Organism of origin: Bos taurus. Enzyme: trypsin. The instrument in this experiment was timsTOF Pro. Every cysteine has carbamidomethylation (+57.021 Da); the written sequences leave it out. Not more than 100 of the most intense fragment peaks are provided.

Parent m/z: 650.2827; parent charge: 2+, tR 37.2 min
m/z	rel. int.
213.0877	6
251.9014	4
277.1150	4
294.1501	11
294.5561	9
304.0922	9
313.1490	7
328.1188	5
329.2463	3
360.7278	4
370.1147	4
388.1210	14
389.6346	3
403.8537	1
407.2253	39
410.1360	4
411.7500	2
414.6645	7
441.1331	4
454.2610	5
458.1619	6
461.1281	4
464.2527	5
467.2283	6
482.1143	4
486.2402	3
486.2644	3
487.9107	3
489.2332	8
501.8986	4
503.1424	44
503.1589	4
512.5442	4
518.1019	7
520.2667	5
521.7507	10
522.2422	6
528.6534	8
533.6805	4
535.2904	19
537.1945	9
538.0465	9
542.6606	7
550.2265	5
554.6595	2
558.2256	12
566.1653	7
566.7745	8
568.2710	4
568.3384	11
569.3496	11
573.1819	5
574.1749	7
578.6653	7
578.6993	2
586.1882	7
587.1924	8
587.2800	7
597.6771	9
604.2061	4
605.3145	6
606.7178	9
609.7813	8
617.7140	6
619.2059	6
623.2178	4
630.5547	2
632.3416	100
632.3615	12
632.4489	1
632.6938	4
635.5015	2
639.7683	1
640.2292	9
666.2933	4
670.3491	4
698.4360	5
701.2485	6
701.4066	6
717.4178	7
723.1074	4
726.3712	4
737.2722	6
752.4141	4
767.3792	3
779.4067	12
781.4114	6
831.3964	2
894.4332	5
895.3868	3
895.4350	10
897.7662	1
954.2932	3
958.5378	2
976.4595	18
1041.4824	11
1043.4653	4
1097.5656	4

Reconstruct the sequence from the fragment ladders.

Since the precursor at m/z 650.2827 has charge 2+, its neutral mass is 1298.551 Da.

y ladder, starting at 19.018 for water plus a proton, read from the C-terminus:
y2 294.1501: +275.1323 = a gap that may be F + Q, or K + M(+15.99) (this step gives no order)
y3 407.2253: +113.0752 = L/I
y4 535.2904: +128.0651 = Q
y5 632.3416: +97.0512 = P
y6 779.4067: +147.0651 = F
y7 894.4332: +115.0265 = D
y8 1041.4824: +147.0492 = M(+15.99)
From the last y ion to the whole peptide (MH+): 258.08 = tentatively E + E

These steps get as far as (258.08 Da)M(+15.99)DFPQL(275.1323 Da), leaving the gaps open. Leu and Ile weigh the same, so both are written L.

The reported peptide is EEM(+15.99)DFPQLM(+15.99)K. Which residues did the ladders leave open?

258.08 = EE (calculated 258.085)
275.1323 = M(+15.99)K (calculated 275.130)
Total: 1298.552 Da calculated, 1298.551 Da from the precursor.

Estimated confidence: high, 99%
Marked peaks: y2 (294.15) | b3-H2O (388.12) | y3 (407.23) | int M(+15.99)DF (410.14) | int PQLM(+15.99) (486.24) | b4-H2O (503.14) | y4 (535.29) | y5 (632.34) | y6 (779.41) | y7 (894.43) | y8 (1041.48)